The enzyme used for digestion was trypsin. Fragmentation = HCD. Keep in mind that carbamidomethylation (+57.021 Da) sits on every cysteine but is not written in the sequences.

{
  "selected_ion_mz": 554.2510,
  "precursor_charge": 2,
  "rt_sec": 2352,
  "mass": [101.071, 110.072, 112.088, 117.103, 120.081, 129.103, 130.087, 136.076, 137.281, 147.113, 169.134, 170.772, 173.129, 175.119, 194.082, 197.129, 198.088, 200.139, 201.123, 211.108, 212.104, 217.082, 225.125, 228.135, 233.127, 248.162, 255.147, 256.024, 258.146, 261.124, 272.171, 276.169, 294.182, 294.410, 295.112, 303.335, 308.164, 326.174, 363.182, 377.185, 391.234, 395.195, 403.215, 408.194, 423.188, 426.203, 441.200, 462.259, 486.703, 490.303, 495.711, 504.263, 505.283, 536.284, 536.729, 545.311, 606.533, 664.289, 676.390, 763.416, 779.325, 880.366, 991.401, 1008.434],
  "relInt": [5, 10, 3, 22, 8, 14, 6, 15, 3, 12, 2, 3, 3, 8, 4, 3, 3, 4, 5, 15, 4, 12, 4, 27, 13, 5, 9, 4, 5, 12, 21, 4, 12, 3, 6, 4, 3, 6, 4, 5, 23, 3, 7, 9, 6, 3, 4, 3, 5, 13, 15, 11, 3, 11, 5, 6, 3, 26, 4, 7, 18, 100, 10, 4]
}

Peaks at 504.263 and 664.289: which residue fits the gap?
The gap equals 160.026 and corresponds to cysteine (C) with carbamidomethylation, which has a residue mass of 160.031.

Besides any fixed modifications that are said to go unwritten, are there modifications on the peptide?
No modifications to list.

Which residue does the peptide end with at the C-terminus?
R (arginine).

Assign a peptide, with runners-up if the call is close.
VQTDCTMPR - 99%

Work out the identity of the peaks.
101.071 imm. Q | 112.088 imm. R-NH3 | 175.119 y1 | 200.139 a2 | 211.108 b2-NH3 | 217.082 internal-TD | 228.135 b2 | 255.147 y2-NH3 | 272.171 y2 | 403.215 y3 | 426.203 b4-H2O | 495.711 y8-H2O^2 | 504.263 y4 | 664.289 y5 | 779.325 y6 | 880.366 y7 | 991.401 y8-NH3 | 1008.434 y8

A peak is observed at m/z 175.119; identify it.
Assignment for m/z 175.119: y1, i.e. the last residue (R), charge 1+.

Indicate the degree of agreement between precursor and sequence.
The error is +2.3 ppm, given a calculated m/z of 554.2497.

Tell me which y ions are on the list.
y1, y2, y3, y4, y5, y6, y7 and y8.

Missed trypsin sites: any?
Zero missed sites.